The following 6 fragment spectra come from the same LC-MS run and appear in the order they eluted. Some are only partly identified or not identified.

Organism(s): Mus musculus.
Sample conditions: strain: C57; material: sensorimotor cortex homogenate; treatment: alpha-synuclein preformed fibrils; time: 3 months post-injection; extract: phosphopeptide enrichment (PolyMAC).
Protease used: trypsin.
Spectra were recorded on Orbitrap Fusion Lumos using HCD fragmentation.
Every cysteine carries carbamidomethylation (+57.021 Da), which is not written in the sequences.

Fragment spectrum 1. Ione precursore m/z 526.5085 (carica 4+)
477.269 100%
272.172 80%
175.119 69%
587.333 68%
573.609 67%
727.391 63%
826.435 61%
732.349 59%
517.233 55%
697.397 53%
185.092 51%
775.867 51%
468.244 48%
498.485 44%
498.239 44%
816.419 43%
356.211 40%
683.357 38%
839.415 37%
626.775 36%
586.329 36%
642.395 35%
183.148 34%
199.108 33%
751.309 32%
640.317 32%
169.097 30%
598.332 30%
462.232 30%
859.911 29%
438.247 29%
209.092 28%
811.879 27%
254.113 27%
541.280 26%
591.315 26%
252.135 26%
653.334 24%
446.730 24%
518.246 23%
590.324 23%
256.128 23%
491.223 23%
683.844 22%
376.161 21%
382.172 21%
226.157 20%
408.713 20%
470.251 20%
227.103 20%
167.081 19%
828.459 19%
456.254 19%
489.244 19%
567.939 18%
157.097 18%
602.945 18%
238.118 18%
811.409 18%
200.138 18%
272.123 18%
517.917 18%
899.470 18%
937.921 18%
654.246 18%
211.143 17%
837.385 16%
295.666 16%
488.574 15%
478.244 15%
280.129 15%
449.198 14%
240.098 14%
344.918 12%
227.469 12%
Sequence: LPSSPASPSPKGT(+79.97)PEKASER
Probability: 0.65
Competing matches: LPSSPASPS(+79.97)PKGTPEKASER 0.30
Labelled peaks, taking the likeliest candidate:
y1	175.119
y16 3+	573.609
y13 2+	732.349
y14 2+	775.867
y19 4+	498.239
y7	816.419
y13-H3PO4 2+	683.357
a2	183.148
y11 2+	640.317
y4	462.232
y16 2+	859.911
int. PSS-H2O	254.113
y11-H3PO4 2+	591.315
y5	590.324
int. SPA	256.128
y7 2+	408.713
int. SPA-H2O	238.118
int. PSS	272.123
y8-H3PO4	899.470
y18-H2O 2+	937.921
b2	211.143
y5 2+	295.666
y13 3+	488.574

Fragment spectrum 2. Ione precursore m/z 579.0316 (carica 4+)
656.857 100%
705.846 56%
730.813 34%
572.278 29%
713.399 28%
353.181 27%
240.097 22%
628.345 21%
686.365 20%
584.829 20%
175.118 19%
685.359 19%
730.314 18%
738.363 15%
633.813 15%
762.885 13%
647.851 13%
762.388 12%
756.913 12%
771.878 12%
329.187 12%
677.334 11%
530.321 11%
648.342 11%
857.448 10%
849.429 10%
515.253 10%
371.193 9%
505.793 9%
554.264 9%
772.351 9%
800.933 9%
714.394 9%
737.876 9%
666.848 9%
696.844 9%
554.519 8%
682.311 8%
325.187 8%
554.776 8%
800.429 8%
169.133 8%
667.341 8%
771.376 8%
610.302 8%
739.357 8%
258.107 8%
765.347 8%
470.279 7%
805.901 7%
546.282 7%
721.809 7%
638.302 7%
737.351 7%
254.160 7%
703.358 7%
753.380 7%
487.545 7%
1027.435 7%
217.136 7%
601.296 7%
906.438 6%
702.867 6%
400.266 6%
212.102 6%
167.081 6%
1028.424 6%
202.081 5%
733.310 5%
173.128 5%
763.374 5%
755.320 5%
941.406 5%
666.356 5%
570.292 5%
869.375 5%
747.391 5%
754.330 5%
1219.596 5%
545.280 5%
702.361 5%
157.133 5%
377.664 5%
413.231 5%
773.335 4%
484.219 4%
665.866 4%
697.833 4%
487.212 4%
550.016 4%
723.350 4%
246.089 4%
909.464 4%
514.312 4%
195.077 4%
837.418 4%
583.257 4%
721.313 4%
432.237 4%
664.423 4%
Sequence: EQLMNSSLGSGTAS(+79.97)LRSNPKR
Probability: 0.55
Competing matches: EQLMNSSLGSGTASLRS(+79.97)NPKR 0.45
Labelled peaks, taking the likeliest candidate:
y13-H3PO4 2+	656.857
y13 2+	705.846
y14-H3PO4 2+	713.399
b3-H2O	353.181
b2-H2O	240.097
y12-H3PO4 2+	628.345
y11-H3PO4 2+	584.829
y1	175.118
y11 2+	633.813
y14 2+ 13C	762.885
y14 2+	762.388
y15-H3PO4 2+	756.913
y12 2+	677.334
y17-H3PO4 2+	857.448
y16 2+	849.429
b3	371.193
y9-H3PO4 2+	505.793
y16-H3PO4 2+ 13C	800.933
y13-H2O 2+	696.844
y9 2+	554.776
y16-H3PO4 2+	800.429
b2	258.107
y8-H3PO4 2+	470.279
y15 2+	805.901
y14-H2O 2+	753.380
y17 2+	906.438
y3	400.266
int. NP	212.102
int. NS	202.081
b4-H2O	484.219
int. MN	246.089
y4	514.312

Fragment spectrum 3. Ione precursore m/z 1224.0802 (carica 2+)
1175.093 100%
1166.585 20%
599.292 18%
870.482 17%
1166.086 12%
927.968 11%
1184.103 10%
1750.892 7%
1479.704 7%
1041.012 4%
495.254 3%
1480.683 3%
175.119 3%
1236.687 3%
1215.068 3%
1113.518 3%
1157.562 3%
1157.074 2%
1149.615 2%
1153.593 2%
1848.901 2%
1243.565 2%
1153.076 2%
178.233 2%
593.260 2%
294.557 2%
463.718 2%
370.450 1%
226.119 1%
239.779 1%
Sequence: RGAQADHFTESPLS(+79.97)PGSQVQVR
Probability: 0.45
Competing matches: RGAQADHFTES(+79.97)PLSPGSQVQVR 0.15
Labelled peaks, taking the likeliest candidate:
precursor-H3PO4 2+	1175.093
b6	599.292
y8	870.482
y16-H3PO4	1750.892
b14-H3PO4	1479.704
y1	175.119
y12-H3PO4	1236.687
precursor-H2O 2+	1215.068
b10	1113.518
y11-H3PO4	1149.615

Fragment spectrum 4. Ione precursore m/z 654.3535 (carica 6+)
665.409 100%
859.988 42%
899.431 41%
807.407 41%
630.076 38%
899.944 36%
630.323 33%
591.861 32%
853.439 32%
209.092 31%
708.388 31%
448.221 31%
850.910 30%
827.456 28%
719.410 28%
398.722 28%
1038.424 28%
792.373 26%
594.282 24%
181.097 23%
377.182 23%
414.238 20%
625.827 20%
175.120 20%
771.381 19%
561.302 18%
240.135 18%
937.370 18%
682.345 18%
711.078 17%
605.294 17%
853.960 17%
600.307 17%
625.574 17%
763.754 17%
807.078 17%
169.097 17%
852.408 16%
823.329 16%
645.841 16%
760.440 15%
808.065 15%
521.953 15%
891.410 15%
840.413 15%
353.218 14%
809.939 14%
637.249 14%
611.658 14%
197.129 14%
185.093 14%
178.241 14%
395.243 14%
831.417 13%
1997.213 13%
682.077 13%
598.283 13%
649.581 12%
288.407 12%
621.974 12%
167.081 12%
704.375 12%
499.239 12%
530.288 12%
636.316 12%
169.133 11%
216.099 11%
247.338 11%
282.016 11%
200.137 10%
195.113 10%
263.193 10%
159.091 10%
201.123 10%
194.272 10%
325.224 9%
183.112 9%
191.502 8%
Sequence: (-17.03)-QPPAALIKPASS(+79.97)PPSQSASPVKPPSPGTPALHVPAKPPR
Probability: 0.55
Competing matches: (-17.03)-QPPAALIKPASSPPSQSAS(+79.97)PVKPPSPGTPALHVPAKPPR 0.15; (-17.03)-QPPAALIKPAS(+79.97)SPPSQSASPVKPPSPGTPALHVPAKPPR 0.15
Labelled peaks, taking the likeliest candidate:
y6	665.409
y17 2+	859.988
y11 2+	591.861
b2	209.092
b5	448.221
y14 2+	719.410
a2	181.097
b4	377.182
y1	175.120
b6	561.302
int. PAA	240.135
b17-NH3 2+	852.408
int. PAAL	353.218
int. PVK	325.224

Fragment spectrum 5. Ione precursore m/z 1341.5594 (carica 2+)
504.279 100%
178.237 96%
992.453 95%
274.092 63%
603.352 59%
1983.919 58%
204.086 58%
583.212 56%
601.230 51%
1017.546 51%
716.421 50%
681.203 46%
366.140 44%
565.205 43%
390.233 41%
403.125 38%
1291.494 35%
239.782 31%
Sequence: MSDS(+79.97)PTPCSGSSFEDTEALVNAATK
Probability: 0.70
Competing matches: MS(+79.97)DSPTPCSGSSFEDTEALVNAATK 0.15
Labelled peaks, taking the likeliest candidate:
y5	504.279
y19 2+	992.453
y6	603.352
y19	1983.919
b6-H3PO4	601.230
y10	1017.546
y7	716.421
b6-H2O	681.203
y4	390.233
b4-H3PO4	403.125

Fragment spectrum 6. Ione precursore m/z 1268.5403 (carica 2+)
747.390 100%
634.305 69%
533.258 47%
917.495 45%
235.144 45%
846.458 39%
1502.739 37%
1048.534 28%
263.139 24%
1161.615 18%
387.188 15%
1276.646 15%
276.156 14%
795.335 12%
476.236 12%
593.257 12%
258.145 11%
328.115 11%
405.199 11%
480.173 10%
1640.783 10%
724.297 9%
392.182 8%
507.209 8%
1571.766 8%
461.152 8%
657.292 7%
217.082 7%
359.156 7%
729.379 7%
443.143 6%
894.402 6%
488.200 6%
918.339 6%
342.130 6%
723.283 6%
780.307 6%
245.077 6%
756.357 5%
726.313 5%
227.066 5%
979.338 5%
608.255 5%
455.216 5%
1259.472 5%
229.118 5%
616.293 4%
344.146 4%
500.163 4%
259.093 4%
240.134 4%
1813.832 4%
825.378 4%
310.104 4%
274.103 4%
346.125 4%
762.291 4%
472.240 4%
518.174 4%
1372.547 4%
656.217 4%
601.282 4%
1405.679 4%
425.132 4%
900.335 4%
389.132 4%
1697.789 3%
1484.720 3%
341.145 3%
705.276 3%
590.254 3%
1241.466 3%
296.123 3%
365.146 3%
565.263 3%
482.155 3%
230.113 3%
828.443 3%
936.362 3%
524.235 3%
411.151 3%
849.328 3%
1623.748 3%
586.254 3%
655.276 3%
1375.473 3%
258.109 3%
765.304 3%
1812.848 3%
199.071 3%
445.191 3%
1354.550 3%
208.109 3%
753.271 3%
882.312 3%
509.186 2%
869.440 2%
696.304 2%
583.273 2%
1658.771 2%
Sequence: YVEDTDGSS(+79.97)PEDLMAVLTGAEEK
Probability: 0.90
Competing matches: YVEDTDGS(+79.97)SPEDLMAVLTGAEEK 0.05
Mass error: +1.9 ppm
Labelled peaks, taking the likeliest candidate:
y7	747.390
y6	634.305
y5	533.258
y9	917.495
a2	235.144
y8	846.458
y14	1502.739
y10	1048.534
b2	263.139
y11	1161.615
y3-H2O	387.188
y12	1276.646
y2	276.156
y4	476.236
y2-H2O	258.145
int. EDT-H2O	328.115
y3	405.199
b3	392.182
b4	507.209
y15-H3PO4	1571.766
int. EDTD	461.152
int. PEDLMA	657.292
int. DT	217.082
int. TGAE	359.156
y7-H2O	729.379
int. PED	342.130
b6	723.283
b7	780.307
int. ED	245.077
int. ED-H2O	227.066
b5	608.255
int. PEDL	455.216
int. VE	229.118
y6-H2O	616.293
int. VED	344.146
int. EE	259.093
int. TDG	274.103
int. EDT	346.125
b7-H2O	762.291
y13	1405.679
int. DTDG	389.132
y14-H2O	1484.720
b6-H2O	705.276
int. TGA	230.113
y8-H2O	828.443
b9-H3PO4	936.362
b8-H2O	849.328
int. PEDLM	586.254
int. GAE	258.109
int. DT-H2O	199.071
int. VEDT	445.191